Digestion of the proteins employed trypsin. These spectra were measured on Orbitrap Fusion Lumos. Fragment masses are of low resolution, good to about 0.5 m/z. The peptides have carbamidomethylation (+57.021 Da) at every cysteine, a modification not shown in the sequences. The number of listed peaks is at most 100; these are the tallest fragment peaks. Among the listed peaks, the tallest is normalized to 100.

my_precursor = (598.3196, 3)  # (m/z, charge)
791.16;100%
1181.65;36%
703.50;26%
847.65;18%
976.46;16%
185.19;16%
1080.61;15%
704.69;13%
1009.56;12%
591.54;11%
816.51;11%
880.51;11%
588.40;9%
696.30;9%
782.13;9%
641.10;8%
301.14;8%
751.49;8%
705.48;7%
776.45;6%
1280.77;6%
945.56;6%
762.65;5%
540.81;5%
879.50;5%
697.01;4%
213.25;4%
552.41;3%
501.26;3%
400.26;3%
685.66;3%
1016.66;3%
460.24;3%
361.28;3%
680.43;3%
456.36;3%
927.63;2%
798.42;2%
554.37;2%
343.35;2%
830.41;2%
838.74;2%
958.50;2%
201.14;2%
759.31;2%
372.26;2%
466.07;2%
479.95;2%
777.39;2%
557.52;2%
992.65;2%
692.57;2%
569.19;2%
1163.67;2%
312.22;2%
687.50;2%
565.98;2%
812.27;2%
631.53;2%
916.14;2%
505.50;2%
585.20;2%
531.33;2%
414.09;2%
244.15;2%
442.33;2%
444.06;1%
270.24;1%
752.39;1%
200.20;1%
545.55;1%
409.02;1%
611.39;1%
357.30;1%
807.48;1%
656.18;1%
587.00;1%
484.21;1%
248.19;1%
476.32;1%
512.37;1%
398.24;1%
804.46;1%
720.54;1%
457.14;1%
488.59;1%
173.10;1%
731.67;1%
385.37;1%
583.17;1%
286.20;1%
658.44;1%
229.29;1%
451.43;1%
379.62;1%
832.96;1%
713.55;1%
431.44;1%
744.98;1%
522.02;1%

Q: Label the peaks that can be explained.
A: y4 552.41, y5 680.43, y6 751.49, y7 880.51, y8 1009.56, y9 1080.61, y9^2 540.81, y10 1181.65, y10^2 591.54, y11 1280.77, y11^2 641.10, y13^2 762.65, y14^2 791.16, y15^2 847.65, b2 213.25, y14-H2O^2 782.13, a2 185.19, y6 iso1 752.39

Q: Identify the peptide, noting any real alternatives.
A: VIGDQVTAEEAKTYLR - 99%

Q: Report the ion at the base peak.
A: The signal at m/z 791.16 corresponds to y14^2, namely the last 14 residues (GDQVTAEEAKTYLR), charge 2+.